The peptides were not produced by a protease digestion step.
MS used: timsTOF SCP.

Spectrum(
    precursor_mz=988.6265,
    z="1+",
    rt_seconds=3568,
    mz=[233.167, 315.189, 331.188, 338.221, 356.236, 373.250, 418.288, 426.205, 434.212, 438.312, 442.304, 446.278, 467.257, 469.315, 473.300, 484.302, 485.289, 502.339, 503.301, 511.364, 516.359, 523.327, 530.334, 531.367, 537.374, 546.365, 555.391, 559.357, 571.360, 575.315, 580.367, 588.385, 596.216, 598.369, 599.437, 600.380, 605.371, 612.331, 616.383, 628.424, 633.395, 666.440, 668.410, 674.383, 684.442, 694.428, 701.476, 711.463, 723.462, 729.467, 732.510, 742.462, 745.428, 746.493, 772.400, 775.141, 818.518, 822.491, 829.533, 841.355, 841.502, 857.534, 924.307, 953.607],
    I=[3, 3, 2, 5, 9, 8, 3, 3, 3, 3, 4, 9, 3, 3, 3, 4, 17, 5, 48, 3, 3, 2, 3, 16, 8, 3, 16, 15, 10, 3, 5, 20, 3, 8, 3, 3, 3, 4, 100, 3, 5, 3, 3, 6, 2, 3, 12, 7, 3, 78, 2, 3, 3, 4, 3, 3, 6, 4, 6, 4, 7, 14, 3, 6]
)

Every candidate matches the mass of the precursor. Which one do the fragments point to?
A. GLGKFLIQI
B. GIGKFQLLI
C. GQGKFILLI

Pick A, GLGKFLIQI.

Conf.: 99%
Annotated peaks: 338.22 -> b4-H2O, 356.24 -> b4, 373.25 -> y3, 446.28 -> internal LGKF, 469.32 -> y4-NH3, 485.29 -> b5-H2O, 502.34 -> internal KFLI, 503.30 -> b5, 588.39 -> a6, 598.37 -> b6-H2O, 616.38 -> b6, 633.40 -> y5, 701.48 -> a7, 711.46 -> b7-H2O, 729.47 -> b7, 818.52 -> y7, 829.53 -> a8, 857.53 -> b8